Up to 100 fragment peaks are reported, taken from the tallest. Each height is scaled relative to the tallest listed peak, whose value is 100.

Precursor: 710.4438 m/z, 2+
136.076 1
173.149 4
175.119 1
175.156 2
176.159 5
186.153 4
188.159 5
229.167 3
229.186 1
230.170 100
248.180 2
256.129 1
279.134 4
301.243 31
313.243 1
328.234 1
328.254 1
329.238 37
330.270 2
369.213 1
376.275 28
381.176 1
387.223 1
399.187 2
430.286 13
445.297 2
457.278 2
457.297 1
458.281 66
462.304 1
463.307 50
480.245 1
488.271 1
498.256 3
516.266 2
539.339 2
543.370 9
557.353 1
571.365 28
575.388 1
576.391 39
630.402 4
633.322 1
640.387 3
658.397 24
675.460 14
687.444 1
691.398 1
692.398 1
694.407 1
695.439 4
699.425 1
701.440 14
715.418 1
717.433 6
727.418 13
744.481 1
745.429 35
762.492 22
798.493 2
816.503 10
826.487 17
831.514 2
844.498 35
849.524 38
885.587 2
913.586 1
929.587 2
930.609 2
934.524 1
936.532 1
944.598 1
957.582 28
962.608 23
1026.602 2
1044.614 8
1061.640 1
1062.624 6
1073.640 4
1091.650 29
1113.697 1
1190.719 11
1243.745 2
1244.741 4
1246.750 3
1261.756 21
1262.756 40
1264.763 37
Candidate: (tmt)-VELSSVISK(tmt) (0.99)
Share of listed intensity explained: 78%; Cleavages seen: 8 of 8; Protein: Dolichyl-diphosphooligosaccharide--protein glycosyltransferase subunit DAD1 (Dad1, Q9VLM5); Residues: 2-10; Taxon: Drosophila melanogaster; Precursor neutral mass: 1418.873 Da
Peak assignments: [(230.170, "tag ion"), (458.281, "b2"), (463.307, "y2"), (576.391, "y3"), (849.524, "y6"), (329.238, "b1"), (745.429, "b5"), (844.498, "b6"), (301.243, "a1"), (1091.650, "y8"), (571.365, "b3"), (376.275, "y1"), (957.582, "b7"), (658.397, "b4"), (962.608, "y7"), (762.492, "y5"), (826.487, "b6-H2O"), (675.460, "y4"), (701.440, "precursor-H2O++"), (430.286, "a2"), (727.418, "b5-H2O"), (816.503, "a6"), (543.370, "a3"), (1044.614, "b8"), (717.433, "a5"), (630.402, "a4"), (1073.640, "y8-H2O"), (640.387, "b4-H2O"), (831.514, "y6-H2O"), (1026.602, "b8-H2O"), (929.587, "a7"), (445.297, "y2-H2O"), (744.481, "y5-H2O"), (387.223, "LSSV internal"), (944.598, "y7-H2O")]

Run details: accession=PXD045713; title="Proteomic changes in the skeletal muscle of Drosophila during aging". Sample species: Drosophila melanogaster. Sample details: run type: fraction series; strain: w1118; material: thorax (skeletal muscle), male; mixed conditions: age 1 week and 8 weeks; fraction: 1. Protease: trypsin. Note that the data were acquired on Orbitrap Fusion with HCD fragmentation.